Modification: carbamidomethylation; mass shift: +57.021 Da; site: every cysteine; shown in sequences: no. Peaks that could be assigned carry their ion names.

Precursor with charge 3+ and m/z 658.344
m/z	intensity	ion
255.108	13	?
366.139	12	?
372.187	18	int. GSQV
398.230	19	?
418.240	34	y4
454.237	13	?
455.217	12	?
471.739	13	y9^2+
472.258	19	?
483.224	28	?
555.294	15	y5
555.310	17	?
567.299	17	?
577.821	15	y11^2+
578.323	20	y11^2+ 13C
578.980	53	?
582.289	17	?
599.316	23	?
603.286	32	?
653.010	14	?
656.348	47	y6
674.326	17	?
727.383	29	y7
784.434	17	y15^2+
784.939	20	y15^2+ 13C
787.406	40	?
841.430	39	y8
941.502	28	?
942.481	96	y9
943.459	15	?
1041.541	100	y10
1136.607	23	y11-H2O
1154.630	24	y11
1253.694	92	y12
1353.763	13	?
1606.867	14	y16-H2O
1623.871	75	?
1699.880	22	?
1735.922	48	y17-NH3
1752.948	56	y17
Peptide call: GYQGSQVVIVTNATHGVSR - 99%
PTMs: none; Calculated mass: 1972.0126 Da; Explained intensity: 59%; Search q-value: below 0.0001; Protein's organism: Caulobacter vibrioides; Neutral mass: 1972.010 Da; Stretches of unproven order: G1-Y2, Q3-G4, S5-V7, G16-R19

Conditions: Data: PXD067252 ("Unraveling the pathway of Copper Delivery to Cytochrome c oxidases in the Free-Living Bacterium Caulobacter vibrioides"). The sample analysed here came from Caulobacter vibrioides NA1000. Experimental condition: strain: NA1000; material: whole cells. Enzymatic digestion was performed using trypsin. Instrument for these spectra: timsTOF Pro.